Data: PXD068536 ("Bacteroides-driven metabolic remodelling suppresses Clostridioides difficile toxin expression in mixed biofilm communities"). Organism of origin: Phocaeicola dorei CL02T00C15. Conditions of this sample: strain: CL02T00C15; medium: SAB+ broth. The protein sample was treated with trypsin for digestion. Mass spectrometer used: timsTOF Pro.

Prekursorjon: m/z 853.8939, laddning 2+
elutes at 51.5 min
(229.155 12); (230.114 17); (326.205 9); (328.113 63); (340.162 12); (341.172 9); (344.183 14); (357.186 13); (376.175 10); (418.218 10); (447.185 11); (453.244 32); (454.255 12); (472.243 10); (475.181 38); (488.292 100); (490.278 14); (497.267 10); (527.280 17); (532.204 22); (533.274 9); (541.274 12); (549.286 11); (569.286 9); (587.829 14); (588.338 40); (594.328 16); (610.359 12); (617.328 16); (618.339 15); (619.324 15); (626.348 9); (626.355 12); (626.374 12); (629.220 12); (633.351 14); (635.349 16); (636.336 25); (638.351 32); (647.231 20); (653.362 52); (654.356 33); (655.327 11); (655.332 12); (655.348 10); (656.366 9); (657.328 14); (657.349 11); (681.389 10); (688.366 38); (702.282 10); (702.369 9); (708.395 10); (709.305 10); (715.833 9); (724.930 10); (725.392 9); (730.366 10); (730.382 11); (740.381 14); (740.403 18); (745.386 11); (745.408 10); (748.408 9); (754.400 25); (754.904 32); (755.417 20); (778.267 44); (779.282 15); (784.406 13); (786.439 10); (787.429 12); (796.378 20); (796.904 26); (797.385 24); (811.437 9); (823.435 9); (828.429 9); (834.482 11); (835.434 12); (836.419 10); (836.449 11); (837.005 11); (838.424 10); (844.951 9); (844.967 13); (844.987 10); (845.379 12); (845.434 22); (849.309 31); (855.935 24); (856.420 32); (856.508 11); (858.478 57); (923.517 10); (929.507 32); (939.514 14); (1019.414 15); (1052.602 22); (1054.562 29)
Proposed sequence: DPDFGDMAGLAEPMLK - 0.99
PTMs: none
Molecular formula: C74H115N17O25S2
Calculated monoisotopic mass: 1705.7691 Da
Precursor mass error: +2.4 ppm
Share of listed intensity explained: 30%
Bonds covered: 10 of 15
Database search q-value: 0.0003
Stretches of unproven order: P2-D3, G9-L10, P13-K16
Fragment matches: b3 at 328.113; a4 at 447.185; b4 at 475.181; y4 at 488.292; b5 at 532.204; y5 at 617.328; b6-18 at 629.220; b6 at 647.231; y6 at 688.366; b7 at 778.267; y15^2 at 796.378; precursor-17^2 at 845.379; b8 at 849.309; y8 at 858.478; y9 at 929.507; b10 at 1019.414